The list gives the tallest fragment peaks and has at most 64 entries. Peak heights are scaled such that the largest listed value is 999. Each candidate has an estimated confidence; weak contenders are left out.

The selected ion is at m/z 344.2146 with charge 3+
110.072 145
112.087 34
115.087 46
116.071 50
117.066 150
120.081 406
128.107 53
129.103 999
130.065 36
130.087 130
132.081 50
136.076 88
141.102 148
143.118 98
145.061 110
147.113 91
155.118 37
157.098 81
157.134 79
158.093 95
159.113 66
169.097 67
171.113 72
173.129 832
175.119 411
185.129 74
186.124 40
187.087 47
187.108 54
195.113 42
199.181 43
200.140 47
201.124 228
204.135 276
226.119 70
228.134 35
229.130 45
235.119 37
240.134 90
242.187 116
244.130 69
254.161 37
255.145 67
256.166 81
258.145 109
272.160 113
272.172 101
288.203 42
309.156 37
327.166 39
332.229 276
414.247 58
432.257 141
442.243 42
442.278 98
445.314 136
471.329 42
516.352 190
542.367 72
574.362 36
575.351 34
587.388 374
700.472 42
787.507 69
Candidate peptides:
#1 SGVSLAALK(cam)K - 65%
#2 SGVSLAALKK(cam) - 5%
The doubt is over which residue is modified.
Measured neutral mass: 1029.622 Da
Fragment ions for the first candidate: 147.113 y1; 332.229 y2; 445.314 y3; 516.352 y4; 587.388 y5; 700.472 y6; 787.507 y7; 145.061 b2; 244.130 b3; 129.103 y1-H2O; 130.087 y1-NH3; 226.119 b3-H2O; 117.066 a2; 256.166 internal-LAA; 272.160 internal-SLA

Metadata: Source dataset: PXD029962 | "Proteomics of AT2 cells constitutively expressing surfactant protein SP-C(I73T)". The sample material stems from Mus musculus. Experimental condition: strain: C57BL/6J; material: isolated lung alveolar type 2 cells; genotype: Sftpc I73T knock-in (I73T/CreERT). Proteolysis: trypsin. Peptides were fragmented with HCD and the spectra were recorded on Q Exactive HF.